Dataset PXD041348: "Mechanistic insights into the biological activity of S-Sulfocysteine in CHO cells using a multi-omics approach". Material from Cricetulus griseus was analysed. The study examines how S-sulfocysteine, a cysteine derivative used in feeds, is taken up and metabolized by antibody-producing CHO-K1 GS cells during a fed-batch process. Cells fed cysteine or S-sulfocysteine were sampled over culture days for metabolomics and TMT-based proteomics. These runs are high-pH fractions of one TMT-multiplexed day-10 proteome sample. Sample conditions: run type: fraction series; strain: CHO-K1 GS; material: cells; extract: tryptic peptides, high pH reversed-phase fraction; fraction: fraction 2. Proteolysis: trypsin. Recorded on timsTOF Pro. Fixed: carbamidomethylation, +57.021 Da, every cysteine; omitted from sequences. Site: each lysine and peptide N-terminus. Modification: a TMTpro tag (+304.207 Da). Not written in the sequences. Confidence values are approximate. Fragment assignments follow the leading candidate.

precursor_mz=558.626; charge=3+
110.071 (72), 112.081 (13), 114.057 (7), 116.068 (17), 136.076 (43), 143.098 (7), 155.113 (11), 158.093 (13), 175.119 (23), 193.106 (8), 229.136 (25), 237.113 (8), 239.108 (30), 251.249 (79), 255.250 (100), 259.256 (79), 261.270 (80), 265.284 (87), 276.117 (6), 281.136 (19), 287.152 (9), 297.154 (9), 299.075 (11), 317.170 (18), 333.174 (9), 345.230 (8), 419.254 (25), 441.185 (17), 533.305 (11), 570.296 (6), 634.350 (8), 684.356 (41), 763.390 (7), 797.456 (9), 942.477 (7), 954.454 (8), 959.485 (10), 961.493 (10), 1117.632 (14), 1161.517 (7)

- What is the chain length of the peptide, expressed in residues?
  Length: 11 residues.

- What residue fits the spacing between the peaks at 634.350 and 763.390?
  The residue matching the gap of 129.040 is glutamate (E), residue mass 129.043.

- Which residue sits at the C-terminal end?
  Arginine, written R.

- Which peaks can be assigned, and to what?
  y(1) (175.119), y(5) (684.356), y(6) (797.456), b(1) (419.254), b(2) (533.305), b(3) (634.350), b(4) (763.390), y(1)-NH3 (158.093), imm. H (110.071)

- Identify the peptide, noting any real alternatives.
  NNTENLPQHFR [secure, 99%]

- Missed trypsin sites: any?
  None were missed.